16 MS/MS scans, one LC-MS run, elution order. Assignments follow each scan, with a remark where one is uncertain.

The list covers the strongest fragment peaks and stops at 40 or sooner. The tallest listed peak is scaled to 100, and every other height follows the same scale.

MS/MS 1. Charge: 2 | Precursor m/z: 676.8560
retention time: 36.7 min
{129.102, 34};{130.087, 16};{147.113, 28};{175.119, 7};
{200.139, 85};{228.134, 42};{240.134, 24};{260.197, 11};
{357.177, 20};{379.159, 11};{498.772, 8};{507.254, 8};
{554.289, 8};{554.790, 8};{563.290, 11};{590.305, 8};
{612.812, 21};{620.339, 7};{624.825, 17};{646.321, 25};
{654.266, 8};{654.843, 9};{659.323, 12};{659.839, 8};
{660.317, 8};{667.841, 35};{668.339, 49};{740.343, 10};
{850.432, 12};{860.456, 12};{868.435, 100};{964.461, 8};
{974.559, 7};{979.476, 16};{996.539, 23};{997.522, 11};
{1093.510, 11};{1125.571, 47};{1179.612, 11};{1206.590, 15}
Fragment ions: y1 +K (147.113), y2 +L (260.197), y8 (868.435), y9 +K (996.539), y9++ (498.772), y10 +E (1125.571), y10++ (563.290), b2 +NI (228.134), b3 +E (357.177), b10 (1093.510), b11 +L (1206.590), y1-H2O (129.102), y1-NH3 (130.087), y8-H2O (850.432), y10-H2O++ (554.289), a2 (200.139), prec-H2O++ (667.841), prec-NH3++ (668.339), y10-H2O++ isotope (554.790)
Likeliest peptide: NIEKPGETTTLK with a sodium ion in place of a proton (+21.982 Da); the site is not settled - tentative, 40%

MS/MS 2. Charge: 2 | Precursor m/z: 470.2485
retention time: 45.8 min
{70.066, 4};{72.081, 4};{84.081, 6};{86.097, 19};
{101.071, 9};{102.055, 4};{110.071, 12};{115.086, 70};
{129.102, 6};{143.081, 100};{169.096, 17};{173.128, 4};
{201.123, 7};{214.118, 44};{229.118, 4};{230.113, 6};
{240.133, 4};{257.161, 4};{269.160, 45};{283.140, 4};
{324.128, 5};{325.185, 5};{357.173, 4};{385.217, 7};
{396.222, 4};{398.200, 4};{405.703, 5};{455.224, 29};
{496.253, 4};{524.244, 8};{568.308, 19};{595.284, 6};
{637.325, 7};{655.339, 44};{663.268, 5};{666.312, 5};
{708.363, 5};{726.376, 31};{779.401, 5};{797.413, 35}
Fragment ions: y2 +HI (269.160), y3 +E (398.200), y4 +G (455.224), y5 +L (568.308), y6 +S (655.339), y7 +A (726.376), y8 +A (797.413), b2 +AA (143.081), b3 +A (214.118), y6-H2O (637.325), y7-H2O (708.363), y8-H2O (779.401), a2 (115.086), internal SL-CO (173.128), internal SL (201.123), internal AAS (230.113), internal GEH (324.128), imm(L/I) (86.097), imm(E) (102.055), imm(H) (110.071)
Likeliest peptide: AAAASLGEHI - firm, 99%
Order not fixed by the main ion series: H9-I10

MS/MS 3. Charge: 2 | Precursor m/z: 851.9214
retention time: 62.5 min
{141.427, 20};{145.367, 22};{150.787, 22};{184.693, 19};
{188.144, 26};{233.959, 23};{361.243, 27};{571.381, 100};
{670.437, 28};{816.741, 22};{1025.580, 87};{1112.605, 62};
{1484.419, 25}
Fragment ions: y3 +TLK (361.243), y5 +PI (571.381), y6 +V (670.437), y9 +PEE (1025.580), y10 +S (1112.605)
Likeliest peptide: SNNM(ox)QSPEEVPITLK - good, 90%
Order not fixed by the main ion series: S1-Q5, P7-E9, P11-I12, T13-K15

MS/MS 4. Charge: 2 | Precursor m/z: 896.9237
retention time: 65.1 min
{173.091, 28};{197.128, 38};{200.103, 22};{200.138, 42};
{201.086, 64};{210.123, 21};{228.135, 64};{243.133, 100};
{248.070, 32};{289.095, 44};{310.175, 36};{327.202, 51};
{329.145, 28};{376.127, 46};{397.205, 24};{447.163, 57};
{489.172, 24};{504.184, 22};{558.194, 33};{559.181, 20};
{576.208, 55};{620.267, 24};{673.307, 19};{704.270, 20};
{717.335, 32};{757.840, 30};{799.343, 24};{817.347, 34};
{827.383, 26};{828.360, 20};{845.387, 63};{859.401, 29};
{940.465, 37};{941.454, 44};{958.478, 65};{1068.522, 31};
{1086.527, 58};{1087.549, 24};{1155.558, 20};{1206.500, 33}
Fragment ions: y5 (620.267), b2 +QV (228.135), b3 +V (327.202), b7 (717.335), b8 +Q (845.387), b9 +L (958.478), b10 +Q (1086.527), y2-H2O (243.133), y7-H2O (817.347), b2-H2O (210.123), b3-NH3 (310.175), b4-NH3 (397.205), b8-H2O (827.383), b8-NH3 (828.360), b9-H2O (940.465), b9-NH3 (941.454), b10-H2O (1068.522), b11-H2O (1155.558), a2 (200.138), internal AE-CO (173.091), internal QA (200.103), internal AE (201.086), internal SC(cam) (248.070), internal C(cam)Q (289.095), internal QAE (329.145), internal QSC(cam) (376.127), internal SC(cam)QA (447.163), internal C(cam)QAE (489.172), internal QSC(cam)Q (504.184)
Likeliest peptide: QVVSSSEQLQSC(cam)QAEI - good, 90%
Order not fixed by the main ion series: Q1-V2, S4-E7, C12-I16

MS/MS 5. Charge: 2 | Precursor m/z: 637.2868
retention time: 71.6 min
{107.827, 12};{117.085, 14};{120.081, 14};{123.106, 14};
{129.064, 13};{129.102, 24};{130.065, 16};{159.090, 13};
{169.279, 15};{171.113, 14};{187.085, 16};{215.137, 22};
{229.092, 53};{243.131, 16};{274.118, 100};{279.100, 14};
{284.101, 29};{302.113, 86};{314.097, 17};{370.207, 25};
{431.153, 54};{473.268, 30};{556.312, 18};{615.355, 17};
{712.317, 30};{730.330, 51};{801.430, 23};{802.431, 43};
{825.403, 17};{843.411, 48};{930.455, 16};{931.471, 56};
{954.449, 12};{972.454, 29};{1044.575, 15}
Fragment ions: y3 +HTI (370.207), y7 (730.330), y8 +L (843.411), y9 +E (972.454), b2 +DW (302.113), b3 +E (431.153), y2-H2O (215.137), y7-H2O (712.317), y8-H2O (825.403), y9-H2O (954.449), b2-H2O (284.101), a2 (274.118), internal EL (243.131), imm(W) (159.090)
Likeliest peptide: DWELSGSEHTI - fair, 80%

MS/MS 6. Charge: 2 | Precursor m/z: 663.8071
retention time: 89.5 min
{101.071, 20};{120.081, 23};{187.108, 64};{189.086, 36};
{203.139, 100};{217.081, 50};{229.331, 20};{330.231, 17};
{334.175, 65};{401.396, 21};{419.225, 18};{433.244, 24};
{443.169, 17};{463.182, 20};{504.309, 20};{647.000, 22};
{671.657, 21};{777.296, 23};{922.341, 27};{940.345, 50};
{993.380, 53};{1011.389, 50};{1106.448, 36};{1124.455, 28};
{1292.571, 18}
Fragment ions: y2 +LA (203.139), b2 +SE (217.081), b9 (940.345), b10 +A (1011.389), b11 +L (1124.455), b9-H2O (922.341), b10-H2O (993.380), b11-H2O (1106.448), a2 (189.086), internal FEDA (463.182), imm(F) (120.081)
Likeliest peptide: SETSGSFEDALLA - good, 85%
Order not fixed by the main ion series: S1-E2, T3-D9, L12-A13

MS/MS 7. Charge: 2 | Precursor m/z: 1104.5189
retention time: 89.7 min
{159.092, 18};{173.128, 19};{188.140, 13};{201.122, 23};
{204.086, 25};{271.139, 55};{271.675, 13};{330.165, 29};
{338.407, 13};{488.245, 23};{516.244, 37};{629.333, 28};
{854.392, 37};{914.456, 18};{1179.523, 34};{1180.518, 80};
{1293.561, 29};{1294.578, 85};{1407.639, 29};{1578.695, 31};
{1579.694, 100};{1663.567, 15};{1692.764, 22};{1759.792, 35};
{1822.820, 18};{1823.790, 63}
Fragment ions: y8 (854.392), y11 +PNN(deam) (1180.518), y12 +N (1294.578), y13 +I (1407.639), y15 +GD (1579.694), y16 +I (1692.764), b2 +SL (201.122), b3 +E (330.165), b4 +W (516.244), b5 +I (629.333), b8 +GDI (914.456), a2 (173.128), a4 (488.245), imm(W) (159.092)
Likeliest peptide: SLEWIGDINPNN(deam)GGTSYNQK - good, 85%; SLEWIGDINPN(deam)NGGTSYNQK - speculative, 5%
Order not fixed by the main ion series: S1-L2, G6-D7, P10-N12, G13-K20

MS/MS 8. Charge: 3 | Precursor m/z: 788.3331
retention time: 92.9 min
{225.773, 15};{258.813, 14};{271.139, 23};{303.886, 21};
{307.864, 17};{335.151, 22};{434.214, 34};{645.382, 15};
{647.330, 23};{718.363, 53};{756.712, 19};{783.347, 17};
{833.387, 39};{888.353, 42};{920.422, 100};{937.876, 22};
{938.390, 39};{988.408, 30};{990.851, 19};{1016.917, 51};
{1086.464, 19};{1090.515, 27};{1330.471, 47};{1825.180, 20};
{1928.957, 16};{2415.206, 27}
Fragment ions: y2 +C(cam)R (335.151), y3 +V (434.214), y5 +NV (647.330), y6 +A (718.363), y7 +D (833.387), y8 +S (920.422), y10 +GI (1090.515), y15++ (888.353), y16++ +V (937.876), y17++ +T (988.408), y18++ +G (1016.917), b12 (1330.471)
Likeliest peptide: GSWGTVC(cam)DDSWGISDANVVC(cam)R with a sodium ion in place of a proton (+21.982 Da) (unlocalised) - good, 90%

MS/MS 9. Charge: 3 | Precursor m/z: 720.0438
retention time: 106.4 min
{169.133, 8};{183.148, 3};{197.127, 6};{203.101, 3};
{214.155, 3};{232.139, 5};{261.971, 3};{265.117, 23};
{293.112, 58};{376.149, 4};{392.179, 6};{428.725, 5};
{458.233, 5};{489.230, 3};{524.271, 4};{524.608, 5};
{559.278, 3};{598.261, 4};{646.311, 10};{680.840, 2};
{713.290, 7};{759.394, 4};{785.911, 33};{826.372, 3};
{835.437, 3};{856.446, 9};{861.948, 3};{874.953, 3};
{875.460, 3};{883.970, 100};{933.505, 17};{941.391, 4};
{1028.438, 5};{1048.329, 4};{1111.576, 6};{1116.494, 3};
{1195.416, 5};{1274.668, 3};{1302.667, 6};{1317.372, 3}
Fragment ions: none
Likeliest peptide: not identified

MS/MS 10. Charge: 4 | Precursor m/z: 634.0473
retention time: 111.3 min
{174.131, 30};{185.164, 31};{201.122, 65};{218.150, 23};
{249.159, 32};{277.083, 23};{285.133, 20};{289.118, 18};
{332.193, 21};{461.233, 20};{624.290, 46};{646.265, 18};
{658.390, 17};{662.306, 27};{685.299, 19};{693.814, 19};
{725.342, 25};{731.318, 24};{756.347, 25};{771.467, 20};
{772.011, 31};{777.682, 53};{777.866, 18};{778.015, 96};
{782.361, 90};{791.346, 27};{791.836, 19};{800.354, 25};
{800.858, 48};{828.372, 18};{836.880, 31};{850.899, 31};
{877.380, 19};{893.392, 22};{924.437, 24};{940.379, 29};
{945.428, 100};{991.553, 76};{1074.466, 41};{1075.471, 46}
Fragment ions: y2 +AK (218.150), y3 +N (332.193), y4 +E (461.233), y5 +Y (624.290), y6 +T (725.342), y7 +G (782.361), y8 +Y (945.428), y9 +E (1074.466), y13++ (800.858), y19+++ (777.682), b2 +SI (201.122), b6 (685.299), b19+++ (772.011), internal M(ox)E (277.083), internal HF (285.133), y19+++ isotope (778.015), y9 isotope (1075.471)
Likeliest peptide: SIM(ox)EAHFVHFNKEYGTYENAK as its M+2 isotope - good, 90%; SIM(ox)EAHFVHFN(deam)KEYGTYENAK as its M+1 isotope - speculative, 5%
Order not fixed by the main ion series: S1-I2, M3-H6, F7-V8, H9-K12, A20-K21

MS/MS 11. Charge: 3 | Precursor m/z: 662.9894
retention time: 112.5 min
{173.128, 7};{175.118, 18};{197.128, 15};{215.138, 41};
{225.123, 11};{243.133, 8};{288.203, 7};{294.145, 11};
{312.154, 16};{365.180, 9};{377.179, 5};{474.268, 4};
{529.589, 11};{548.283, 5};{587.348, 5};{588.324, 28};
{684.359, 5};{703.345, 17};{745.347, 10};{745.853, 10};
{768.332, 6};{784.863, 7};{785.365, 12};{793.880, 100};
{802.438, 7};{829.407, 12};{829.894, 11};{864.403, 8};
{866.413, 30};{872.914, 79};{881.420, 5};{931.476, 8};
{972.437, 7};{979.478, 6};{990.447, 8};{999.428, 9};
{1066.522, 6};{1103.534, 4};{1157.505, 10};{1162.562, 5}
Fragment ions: none
Likeliest peptide: no reliable match

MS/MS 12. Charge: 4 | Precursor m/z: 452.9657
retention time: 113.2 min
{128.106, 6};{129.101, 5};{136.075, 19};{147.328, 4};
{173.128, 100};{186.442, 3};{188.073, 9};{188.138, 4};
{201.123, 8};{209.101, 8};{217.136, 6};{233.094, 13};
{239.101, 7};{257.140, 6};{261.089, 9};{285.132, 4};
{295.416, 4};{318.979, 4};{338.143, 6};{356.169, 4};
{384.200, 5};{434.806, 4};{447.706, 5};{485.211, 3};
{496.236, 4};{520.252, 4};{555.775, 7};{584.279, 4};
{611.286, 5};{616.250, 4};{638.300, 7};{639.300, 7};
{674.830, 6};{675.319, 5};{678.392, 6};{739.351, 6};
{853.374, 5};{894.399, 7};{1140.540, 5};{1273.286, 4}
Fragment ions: y2 +YG (239.101), y4 +KE (496.236), y7 +HFN (894.399), y7++ (447.706), y9 +FV (1140.540), y10++ +H (639.300), y11++ +A (674.830), y12++ +E (739.351), b2 +SI (201.123), a2 (173.128), internal AH (209.101), internal ME-CO (233.094), internal HF-CO (257.140), internal ME (261.089), internal HF (285.132), internal EAH (338.143), internal AHF (356.169), internal HFV (384.200), internal EAHF (485.211), imm(Y) (136.075)
Likeliest peptide: SIMEAHFVHFNKEYG - firm, 99%
Order not fixed by the main ion series: S1-I2, F7-V8, H9-N11, K12-E13, Y14-G15

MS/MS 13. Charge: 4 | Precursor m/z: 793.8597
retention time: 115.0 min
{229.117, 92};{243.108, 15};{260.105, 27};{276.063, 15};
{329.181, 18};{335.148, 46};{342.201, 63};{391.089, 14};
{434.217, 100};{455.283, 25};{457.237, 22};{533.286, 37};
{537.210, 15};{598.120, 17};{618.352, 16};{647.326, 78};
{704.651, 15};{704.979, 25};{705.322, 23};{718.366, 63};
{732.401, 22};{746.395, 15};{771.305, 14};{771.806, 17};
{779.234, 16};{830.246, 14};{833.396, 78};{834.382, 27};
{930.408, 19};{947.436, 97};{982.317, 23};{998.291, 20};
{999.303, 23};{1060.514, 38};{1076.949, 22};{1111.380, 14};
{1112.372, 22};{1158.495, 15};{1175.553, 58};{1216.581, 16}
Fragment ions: y2 +C(cam)R (335.148), y3 +V (434.217), y4 +V (533.286), y5 +N (647.326), y6 +A (718.366), y7 +D (833.396), y8 +N (947.436), y9 +L (1060.514), y10 +D (1175.553), b2 +VE (229.117), b3 +I (342.201), b4 +L (455.283), b5 +Y (618.352), b6 +Q (746.395), y8-NH3 (930.408), b11-H2O (1216.581), internal VC(cam) (260.105), internal C(cam)D (276.063), internal C(cam)DD (391.089)
Likeliest peptide: VEILYQGSWGTVC(cam)DDSWDLNDANVVC(cam)R as its M+1 isotope - firm, 99%
Order not fixed by the main ion series: V1-E2, G7-W17, C26-R27

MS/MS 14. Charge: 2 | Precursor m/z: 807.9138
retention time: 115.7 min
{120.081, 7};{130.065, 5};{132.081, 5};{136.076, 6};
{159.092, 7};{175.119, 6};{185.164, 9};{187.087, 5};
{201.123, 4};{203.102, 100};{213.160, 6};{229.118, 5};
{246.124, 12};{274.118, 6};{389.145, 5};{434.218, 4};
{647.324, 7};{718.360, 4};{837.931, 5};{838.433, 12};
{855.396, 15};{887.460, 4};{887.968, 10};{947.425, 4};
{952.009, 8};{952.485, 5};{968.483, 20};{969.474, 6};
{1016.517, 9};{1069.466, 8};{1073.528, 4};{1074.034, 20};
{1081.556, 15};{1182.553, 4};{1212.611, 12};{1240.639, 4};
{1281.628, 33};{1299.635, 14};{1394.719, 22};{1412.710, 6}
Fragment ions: y2 +PS (203.102), b2 +VL (213.160), b8 (855.396), b9 +I (968.483), b10 +L (1081.556), b11 +M (1212.611), b12 +S (1299.635), b13 +I (1412.710), b12-H2O (1281.628), b13-H2O (1394.719), a2 (185.164), internal SI (201.123), imm(F) (120.081)
Likeliest peptide: VLFDGDAHILMSIPS - firm, 99%
Order not fixed by the main ion series: V1-L2, F3-H8, P14-S15

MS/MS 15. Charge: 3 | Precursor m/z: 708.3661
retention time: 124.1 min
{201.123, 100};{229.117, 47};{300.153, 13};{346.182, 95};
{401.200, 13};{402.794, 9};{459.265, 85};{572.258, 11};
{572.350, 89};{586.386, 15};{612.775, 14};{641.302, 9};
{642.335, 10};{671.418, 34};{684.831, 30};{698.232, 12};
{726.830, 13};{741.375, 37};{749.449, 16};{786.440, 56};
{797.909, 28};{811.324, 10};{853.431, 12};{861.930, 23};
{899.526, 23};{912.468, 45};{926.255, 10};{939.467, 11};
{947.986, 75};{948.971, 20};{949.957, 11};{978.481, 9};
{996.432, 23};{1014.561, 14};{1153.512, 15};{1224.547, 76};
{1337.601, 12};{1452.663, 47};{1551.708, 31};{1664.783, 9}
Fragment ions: none
Likeliest peptide: unknown

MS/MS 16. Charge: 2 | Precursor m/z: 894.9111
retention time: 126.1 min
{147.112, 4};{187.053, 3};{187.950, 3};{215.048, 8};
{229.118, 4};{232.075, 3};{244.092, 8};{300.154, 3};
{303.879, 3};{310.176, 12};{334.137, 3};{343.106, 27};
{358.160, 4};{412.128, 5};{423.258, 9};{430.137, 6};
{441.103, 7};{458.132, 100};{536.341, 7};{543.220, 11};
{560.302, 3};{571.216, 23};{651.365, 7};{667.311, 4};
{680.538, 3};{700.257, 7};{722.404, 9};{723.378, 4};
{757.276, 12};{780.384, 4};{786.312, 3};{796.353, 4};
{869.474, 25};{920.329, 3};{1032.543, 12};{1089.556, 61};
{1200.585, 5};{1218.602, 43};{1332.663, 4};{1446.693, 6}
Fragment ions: y1 +K (147.112), y2 +Y (310.176), y3 +L (423.258), y4 +L (536.341), y5 +D (651.365), y6 +A (722.404), y7 +F (869.474), y8 +Y (1032.543), y9 +G (1089.556), y10 +E (1218.602), y12 +DL (1446.693), b2 +C(pyrocam)A (215.048), b3 +Q (343.106), b4 +D (458.132), b5 +L (571.216), b6 +E (700.257), b7 +G (757.276), y10-H2O (1200.585), b4-NH3 (441.103), a2 (187.053), a4 (430.137), a5 (543.220), internal DL (229.118), internal QD (244.092), internal LEG (300.154), internal FAD (334.137), internal DLE (358.160)
Likeliest peptide: C(pyrocam)AQDLEGYFADLLYK - fair, 75%

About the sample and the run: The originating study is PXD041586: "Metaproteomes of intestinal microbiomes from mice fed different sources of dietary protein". Study of how the source of dietary protein changes gut microbiota composition and function in mice, using metaproteomics of fecal samples. Conventional and germ-free C57BL/6J mice were fed a series of defined diets (soy, casein, brown rice, yeast, pea, egg white protein at 20% or 40%) for one week each, with feces collected at the end of each week. Sample details: strain: C57BL/6J; material: feces; treatment: 20% casein protein diet. For digestion, trypsin was used. The instrument in this experiment was Q Exactive HF; ions were fragmented by HCD.